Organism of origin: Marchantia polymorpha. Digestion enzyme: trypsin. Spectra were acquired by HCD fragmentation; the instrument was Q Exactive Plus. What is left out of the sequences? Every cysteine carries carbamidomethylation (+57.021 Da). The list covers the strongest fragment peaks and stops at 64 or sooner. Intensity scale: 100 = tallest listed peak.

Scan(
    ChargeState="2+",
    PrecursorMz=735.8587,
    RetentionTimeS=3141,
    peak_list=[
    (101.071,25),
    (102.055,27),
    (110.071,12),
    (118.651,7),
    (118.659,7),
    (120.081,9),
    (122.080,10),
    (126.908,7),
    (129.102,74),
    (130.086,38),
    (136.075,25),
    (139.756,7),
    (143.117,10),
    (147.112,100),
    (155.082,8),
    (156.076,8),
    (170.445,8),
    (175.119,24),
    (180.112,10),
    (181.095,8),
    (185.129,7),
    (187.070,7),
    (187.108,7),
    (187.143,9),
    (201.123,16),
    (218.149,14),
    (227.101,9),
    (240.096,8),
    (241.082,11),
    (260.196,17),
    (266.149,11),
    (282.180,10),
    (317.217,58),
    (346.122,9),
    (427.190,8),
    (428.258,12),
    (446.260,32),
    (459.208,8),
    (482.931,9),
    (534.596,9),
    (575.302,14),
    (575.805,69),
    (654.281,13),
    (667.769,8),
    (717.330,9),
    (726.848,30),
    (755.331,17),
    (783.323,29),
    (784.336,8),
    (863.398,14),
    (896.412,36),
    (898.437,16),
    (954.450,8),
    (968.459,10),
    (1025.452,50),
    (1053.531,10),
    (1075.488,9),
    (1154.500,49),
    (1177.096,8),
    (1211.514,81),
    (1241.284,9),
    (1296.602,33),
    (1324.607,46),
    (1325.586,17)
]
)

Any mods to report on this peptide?
Yes, the peptide bears cyclisation to pyroglutamate on the N-terminus.

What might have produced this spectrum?
(-17.03)-QQREEELEEGLK
Match confidence: confident, 99%
Not ruled out: none

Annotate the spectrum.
{"y1": 147.112, "y2": 260.196, "y3": 317.217, "y4": 446.260, "y5": 575.302, "b2": 240.096, "b5": 654.281, "b6": 783.323, "b7": 896.412, "b8": 1025.452, "b9": 1154.500, "b10": 1211.514, "b11": 1324.607, "y1-H2O": 129.102, "y1-NH3": 130.086, "a6": 755.331, "a11": 1296.602, "prec-H2O²⁺": 726.848, "int EG": 187.070, "immonium Q": 101.071, "immonium E": 102.055}

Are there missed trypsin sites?
The enzyme failed to cut after R3, giving a count of 1.

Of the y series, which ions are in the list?
y1, y2, y3, y4 and y5.

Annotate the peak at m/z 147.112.
It is y1 at m/z 147.112: the last residue (K), charge 1+.